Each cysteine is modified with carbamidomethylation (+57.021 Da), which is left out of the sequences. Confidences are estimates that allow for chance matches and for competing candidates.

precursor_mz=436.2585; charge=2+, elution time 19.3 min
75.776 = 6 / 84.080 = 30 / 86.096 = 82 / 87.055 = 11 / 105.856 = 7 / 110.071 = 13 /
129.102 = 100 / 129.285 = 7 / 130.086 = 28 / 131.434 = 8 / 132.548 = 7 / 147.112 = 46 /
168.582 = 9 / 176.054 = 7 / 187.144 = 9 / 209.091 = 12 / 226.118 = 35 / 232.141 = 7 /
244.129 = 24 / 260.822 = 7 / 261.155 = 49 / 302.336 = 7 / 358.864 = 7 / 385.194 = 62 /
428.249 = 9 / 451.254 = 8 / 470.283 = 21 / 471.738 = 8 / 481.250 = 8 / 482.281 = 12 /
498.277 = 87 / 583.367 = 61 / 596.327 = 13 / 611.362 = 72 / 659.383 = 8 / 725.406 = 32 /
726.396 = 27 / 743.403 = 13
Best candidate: RNNLINK (confident)
Molecular formula: C36H66N14O11; Monoisotopic mass: 870.5035 Da; Precursor mass error: -1.3 ppm; Bonds covered: 4 of 6; Observed mass: 870.502 Da
What each peak is: 147.112 y1, 261.155 y2, 385.194 b3, 498.277 b4, 611.362 b5, 725.406 b6, 129.102 y1-H2O, 130.086 y1-NH3, 244.129 y2-NH3, 481.250 b4-NH3, 470.283 a4, 583.367 a5, 84.080 immonium K-NH3, 86.096 immonium L/I, 87.055 immonium N

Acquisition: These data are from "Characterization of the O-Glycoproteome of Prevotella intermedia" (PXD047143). The sample is from Prevotella intermedia ATCC 25611 = DSM 20706. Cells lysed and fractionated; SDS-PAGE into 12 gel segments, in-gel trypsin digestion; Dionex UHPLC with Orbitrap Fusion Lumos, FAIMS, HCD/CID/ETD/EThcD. Protease: trypsin. These spectra were measured on Orbitrap Fusion Lumos.